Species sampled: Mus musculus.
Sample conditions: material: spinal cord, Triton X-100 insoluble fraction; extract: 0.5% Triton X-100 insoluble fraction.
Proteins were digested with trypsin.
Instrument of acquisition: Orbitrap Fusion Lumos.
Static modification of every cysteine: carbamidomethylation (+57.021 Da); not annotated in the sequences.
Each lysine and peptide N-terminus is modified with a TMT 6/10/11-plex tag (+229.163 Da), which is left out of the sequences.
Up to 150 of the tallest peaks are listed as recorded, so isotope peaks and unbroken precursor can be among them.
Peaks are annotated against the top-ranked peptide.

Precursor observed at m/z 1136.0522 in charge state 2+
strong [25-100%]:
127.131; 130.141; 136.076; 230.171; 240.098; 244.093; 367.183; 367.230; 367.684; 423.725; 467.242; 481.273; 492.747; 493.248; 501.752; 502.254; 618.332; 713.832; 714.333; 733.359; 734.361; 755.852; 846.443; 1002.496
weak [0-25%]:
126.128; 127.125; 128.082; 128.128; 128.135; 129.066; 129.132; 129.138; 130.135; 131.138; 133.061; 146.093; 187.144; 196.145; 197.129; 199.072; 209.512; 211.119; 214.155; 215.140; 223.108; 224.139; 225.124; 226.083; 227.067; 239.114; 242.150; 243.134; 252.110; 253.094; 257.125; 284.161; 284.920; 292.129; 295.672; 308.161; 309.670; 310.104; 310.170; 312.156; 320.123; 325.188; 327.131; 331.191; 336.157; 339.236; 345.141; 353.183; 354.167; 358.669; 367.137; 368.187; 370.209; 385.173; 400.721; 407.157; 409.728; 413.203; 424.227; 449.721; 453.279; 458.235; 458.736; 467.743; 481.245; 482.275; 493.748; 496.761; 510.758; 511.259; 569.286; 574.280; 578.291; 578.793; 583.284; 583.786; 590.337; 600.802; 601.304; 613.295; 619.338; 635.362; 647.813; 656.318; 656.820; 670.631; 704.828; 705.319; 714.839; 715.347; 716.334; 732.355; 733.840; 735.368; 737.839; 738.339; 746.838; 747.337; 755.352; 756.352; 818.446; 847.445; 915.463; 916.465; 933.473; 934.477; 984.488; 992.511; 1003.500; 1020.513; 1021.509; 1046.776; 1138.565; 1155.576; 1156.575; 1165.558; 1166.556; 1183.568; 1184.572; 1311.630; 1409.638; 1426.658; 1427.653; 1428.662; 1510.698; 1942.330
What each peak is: reporter at 126.13, reporter at 127.13, reporter at 127.13, reporter at 128.13, reporter at 128.14, reporter at 129.13, reporter at 129.14, reporter at 130.14, reporter at 130.14, reporter at 131.14, y1 at 133.06, imm Y at 136.08, tag ion at 230.17, y2-H2O at 244.09, QDT-H2O internal at 327.13, a1 at 339.24, QDT internal at 345.14, NHD internal at 367.14, b1 at 367.23, IQQ internal at 370.21, YQD internal at 407.16, a2 at 453.28, b2 at 481.27, b2 isotope at 482.28, b8-H2O++ at 583.28, b8-H2O++ isotope at 583.79, a3 at 590.34, b3-NH3 at 601.30, y5-H2O at 613.30, b3 at 618.33, b3 isotope at 619.34, b9++ at 656.32, b9++ isotope at 656.82, b10-H2O++ at 704.83, b10-NH3++ at 705.32, b10++ at 713.83, b10++ isotope at 714.33, b10++ 2nd isotope at 714.84, b10++ 3rd isotope at 715.35, b4-NH3 at 716.33, b4 at 733.36, b4 isotope at 734.36, b4 2nd isotope at 735.37, b11-H2O++ at 755.35, b11-H2O++ isotope at 755.85, b11-H2O++ 2nd isotope at 756.35, a5 at 818.45, b5 at 846.44, b5 isotope at 847.45, b6-H2O at 915.46, b6-H2O isotope at 916.47, b6 at 933.47, b6 isotope at 934.48, a7 at 992.51, b7-H2O at 1002.50, b7-H2O isotope at 1003.50, b7 at 1020.51, b7 isotope at 1021.51, a8 at 1155.58, a8 isotope at 1156.58, b8-H2O at 1165.56, b8-H2O isotope at 1166.56, b8 at 1183.57, b8 isotope at 1184.57, b9 at 1311.63, b10-NH3 at 1409.64, b10 at 1426.66, b10 isotope at 1427.65, b10 2nd isotope at 1428.66
Putative peptide: HNHDLSSYQDTIQQLEN
Confidence: 99%
Share of listed intensity explained: 52%
Bonds covered: 11 of 16
Protein: Neurofilament medium polypeptide (Nefm, P08553)
Organism: Mus musculus
Observed mass: 2270.090 Da
Specificity: one end was not made by the enzyme